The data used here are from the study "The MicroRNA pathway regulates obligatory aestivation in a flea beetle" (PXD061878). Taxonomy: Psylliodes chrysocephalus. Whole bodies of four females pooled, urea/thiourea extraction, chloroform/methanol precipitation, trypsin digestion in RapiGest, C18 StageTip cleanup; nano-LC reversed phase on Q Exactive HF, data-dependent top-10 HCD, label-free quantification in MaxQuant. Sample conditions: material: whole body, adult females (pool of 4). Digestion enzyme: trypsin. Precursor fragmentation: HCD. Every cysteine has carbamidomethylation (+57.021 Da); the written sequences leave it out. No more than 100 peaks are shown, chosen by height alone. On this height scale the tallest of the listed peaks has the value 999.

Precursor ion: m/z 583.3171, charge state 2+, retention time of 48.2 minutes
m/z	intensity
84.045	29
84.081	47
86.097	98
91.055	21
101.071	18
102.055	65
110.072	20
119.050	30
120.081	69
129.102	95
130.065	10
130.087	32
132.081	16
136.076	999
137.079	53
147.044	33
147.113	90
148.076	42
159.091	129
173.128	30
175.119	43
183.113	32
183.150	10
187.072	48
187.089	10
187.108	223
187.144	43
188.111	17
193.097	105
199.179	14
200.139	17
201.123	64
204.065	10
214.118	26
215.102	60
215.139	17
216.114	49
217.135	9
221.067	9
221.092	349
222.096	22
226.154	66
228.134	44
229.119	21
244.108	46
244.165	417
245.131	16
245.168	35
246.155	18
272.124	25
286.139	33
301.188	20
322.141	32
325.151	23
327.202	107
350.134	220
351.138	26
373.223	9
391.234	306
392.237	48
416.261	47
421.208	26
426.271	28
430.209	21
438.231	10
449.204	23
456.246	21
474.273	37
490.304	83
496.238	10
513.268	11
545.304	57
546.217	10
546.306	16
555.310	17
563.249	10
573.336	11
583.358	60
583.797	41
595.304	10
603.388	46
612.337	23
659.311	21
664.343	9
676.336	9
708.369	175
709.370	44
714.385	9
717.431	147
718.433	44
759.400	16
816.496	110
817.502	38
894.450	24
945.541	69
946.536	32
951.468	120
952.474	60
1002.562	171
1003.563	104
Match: YGEVNLVFPK
Confidence: 99%
Mods: none
Monoisotopic mass: 1164.6179 Da
Precursor error: +1.5 ppm
Explained intensity: 71%
Protein: phosphoserine transaminase (PSYICH_LOCUS8318, A0A9P0G9T0)
Location: 116-125
Organism: Psylliodes chrysocephalus
Measured neutral mass: 1164.620 Da
Stretches of unproven order: none
Peak assignments: immonium E-H2O (84.045), immonium K-NH3 (84.081), immonium L/I (86.097), immonium E (102.055), immonium F (120.081), y1-H2O (129.102), y1-NH3 (130.087), immonium Y (136.076), immonium Y 13C (137.079), y1 (147.113), int GE (187.072), a2 (193.097), int NL-CO (200.139), int EV-CO (201.123), int VN (214.118), b2 (221.092), b2 13C (222.096), y2-H2O (226.154), int NL (228.134), int EV (229.119), y2 (244.165), y2 13C (245.168), int GEV (286.139), a3 (322.141), int VNL (327.202), b3 (350.134), b3 13C (351.138), y3-H2O (373.223), y3 (391.234), y3 13C (392.237), a4 (421.208), int VNLV (426.271), b4 (449.204), int EVNL (456.246), int NLVF (474.273), y4 (490.304), b5-NH3 (546.217), b5 (563.249), y5 (603.388), b6 (676.336), y6 (717.431), y6 13C (718.433), y7 (816.496), y7 13C (817.502), y8 (945.541), y8 13C (946.536), y9 (1002.562), y9 13C (1003.563)